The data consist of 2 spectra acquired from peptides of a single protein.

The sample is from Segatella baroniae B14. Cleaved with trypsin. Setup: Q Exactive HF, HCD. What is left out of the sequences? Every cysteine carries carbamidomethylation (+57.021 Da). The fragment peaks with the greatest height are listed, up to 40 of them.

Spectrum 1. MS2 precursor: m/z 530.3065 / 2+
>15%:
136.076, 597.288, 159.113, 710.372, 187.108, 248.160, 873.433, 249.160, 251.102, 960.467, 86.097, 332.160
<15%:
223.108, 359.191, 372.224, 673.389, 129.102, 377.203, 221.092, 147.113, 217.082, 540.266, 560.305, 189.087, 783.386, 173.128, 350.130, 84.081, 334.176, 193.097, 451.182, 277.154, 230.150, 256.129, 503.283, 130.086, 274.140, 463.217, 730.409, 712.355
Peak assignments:
y1 +K 147.113
y4 +PGA 372.224
y6 +TS 560.305
y7 +I 673.389
b2 +SV 187.108
b3 +S 274.140
y1-H2O 129.102
y1-NH3 130.086
b3-H2O 256.129
a2 159.113
immonium K-NH3 84.081
immonium L/I 86.097
Ranked matches:
  SVSIITSPGAK, 99%
Further peaks fit a co-eluting peptide: VSYIGYETK (2+), giving y2 248.160, y3 377.203, y4 540.266, y5 597.288, y6 710.372, y7 873.433, y8 960.467

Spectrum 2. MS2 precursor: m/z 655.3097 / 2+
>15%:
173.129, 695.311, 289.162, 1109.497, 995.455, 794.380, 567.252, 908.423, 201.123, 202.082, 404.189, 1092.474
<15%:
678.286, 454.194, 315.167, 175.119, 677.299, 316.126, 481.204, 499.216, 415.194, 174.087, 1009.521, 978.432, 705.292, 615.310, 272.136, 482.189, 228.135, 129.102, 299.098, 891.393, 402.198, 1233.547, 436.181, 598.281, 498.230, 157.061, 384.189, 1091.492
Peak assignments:
y1 +R 175.119
y2 +N 289.162
y3 +D 404.189
y4 +Y 567.252
y5 +Q 695.311
y6 +V 794.380
y7 +N 908.423
y8 +S 995.455
y8++ 498.230
y9 +N 1109.497
b2 +SL 201.123
b3 +N 315.167
b4 +S 402.198
b6 +NV 615.310
y2-NH3 272.136
y5-H2O 677.299
y5-NH3 678.286
y7-NH3 891.393
y8-NH3 978.432
y9-H2O 1091.492
y9-NH3 1092.474
b4-H2O 384.189
b5-NH3 499.216
b6-NH3 598.281
a2 173.129
NS-CO internal 174.087
NS internal 202.082
LN internal 228.135
NSN internal 316.126
NSNV internal 415.194
Ranked matches:
  SLNSNVQYDNR, 99%

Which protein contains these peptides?
Outer membrane protein beta-barrel domain-containing protein (PBR_0904, D8DVA4).

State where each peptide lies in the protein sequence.
SVSIITSPGAK (181-191), SLNSNVQYDNR (527-537).

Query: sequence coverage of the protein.
That is 22 of 763 residues, so 3%.